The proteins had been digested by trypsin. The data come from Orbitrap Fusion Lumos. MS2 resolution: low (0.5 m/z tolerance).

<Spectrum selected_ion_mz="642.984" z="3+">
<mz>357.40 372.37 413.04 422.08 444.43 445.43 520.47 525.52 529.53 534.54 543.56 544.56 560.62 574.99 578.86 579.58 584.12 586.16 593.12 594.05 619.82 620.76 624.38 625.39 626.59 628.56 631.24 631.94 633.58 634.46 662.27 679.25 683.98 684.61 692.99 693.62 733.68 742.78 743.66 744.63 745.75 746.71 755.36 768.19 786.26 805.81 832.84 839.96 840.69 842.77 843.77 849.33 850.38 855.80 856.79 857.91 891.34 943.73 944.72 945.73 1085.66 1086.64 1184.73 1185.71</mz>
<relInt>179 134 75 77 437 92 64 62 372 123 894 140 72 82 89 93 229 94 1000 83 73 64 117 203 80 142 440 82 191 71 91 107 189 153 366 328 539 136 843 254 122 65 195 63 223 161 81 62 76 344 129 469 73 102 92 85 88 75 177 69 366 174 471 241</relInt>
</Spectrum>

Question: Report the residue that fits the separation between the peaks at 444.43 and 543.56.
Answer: gap=99.13; residue=valine (V); residue mass=99.07

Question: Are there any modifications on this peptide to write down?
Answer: No modification to report.

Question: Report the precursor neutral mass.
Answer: Take the m/z, subtract 1.00728, multiply what remains by 3, and you get 1925.930 Da.

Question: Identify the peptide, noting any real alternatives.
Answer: DDSTWDHEVVVTVSPLK (0.99)

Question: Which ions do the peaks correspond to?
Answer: 357.40 y3, 372.37 y7(2+), 413.04 y8-18(2+), 422.08 y8(2+), 444.43 y4, 445.43 y4+i, 525.52 y5-18, 534.54 b9-18(2+), 543.56 y5, 544.56 y5+i, 584.12 b10-18(2+), 593.12 b10(2+), 633.58 b11-18(2+), 662.27 y12(2+), 683.98 b12-18(2+), 692.99 b12(2+), 733.68 b13-18(2+), 742.78 b13(2+), 743.66 y7, 744.63 y7+i, 755.36 y13(2+), 786.26 b14(2+), 805.81 y14(2+), 842.77 y8, 843.77 y8+i, 849.33 y15(2+), 891.34 b16(2+), 1085.66 b9, 1086.64 b9+i, 1184.73 b10, 1185.71 b10+i

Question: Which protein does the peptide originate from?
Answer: Methanethiol oxidase (SELMODRAFT_271613, D8SIT4), residues 286 to 302; number of other genes with the same peptide: 1.